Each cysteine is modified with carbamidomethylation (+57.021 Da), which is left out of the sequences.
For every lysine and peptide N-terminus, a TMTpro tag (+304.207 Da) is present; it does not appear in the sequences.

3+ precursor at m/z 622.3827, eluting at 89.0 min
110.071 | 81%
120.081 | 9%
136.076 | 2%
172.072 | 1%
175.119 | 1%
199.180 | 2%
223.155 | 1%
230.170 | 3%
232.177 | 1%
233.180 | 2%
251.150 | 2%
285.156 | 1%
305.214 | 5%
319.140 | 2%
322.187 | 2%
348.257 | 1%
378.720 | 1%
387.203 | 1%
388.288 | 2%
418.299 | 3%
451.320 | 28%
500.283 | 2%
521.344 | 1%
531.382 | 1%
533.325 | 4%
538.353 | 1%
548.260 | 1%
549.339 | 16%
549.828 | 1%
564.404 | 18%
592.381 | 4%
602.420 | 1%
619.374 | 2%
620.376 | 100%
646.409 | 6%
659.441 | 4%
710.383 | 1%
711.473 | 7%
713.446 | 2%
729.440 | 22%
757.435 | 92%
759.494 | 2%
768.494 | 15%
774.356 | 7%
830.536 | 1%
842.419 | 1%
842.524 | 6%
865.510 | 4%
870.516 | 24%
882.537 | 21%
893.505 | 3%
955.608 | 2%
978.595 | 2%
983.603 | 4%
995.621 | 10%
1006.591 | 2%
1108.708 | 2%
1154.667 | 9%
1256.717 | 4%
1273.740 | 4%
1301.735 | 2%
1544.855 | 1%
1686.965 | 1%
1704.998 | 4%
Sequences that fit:
- MLAHLINGFIK (99%)
Modifications: only the fixed ones
Theoretical neutral mass: 1864.1254 Da
Mass error: +0.5 ppm
Cleavages seen: 9 of 10
Stretches of unproven order: M1-L2
Peak labels: 620.376: b3, 757.435: b4, 110.071: imm. H, 451.320: y1, 870.516: b5, 729.440: a4, 882.537: y5, 564.404: y2, 549.339: b2, 768.494: y4, 995.621: y6, 120.081: imm. F, 1154.667: b8, 711.473: y3, 842.524: a5, 305.214: cleaved tag, 983.603: b6, 1273.740: a9, 865.510: y5-NH3, 592.381: a3, 978.595: y6-NH3, 319.140: internal NGF, 1108.708: y7, 251.150: internal HL, 955.608: a6, 1301.735: b9, 322.187: internal LAH, 223.155: internal HL-CO, 172.072: internal NG, 521.344: a2, 285.156: internal ING

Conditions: The sample originates from Rattus norvegicus. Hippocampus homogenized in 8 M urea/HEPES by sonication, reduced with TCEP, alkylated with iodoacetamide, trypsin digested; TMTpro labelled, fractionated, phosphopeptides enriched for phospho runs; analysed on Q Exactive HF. Conditions of this sample: material: hippocampus; time: aged (70 weeks old at start); tmt mix: ethanol gavage and water gavage rats; fraction: 13. Protein cleavage by trypsin. The mass spectrometer was Q Exactive HF.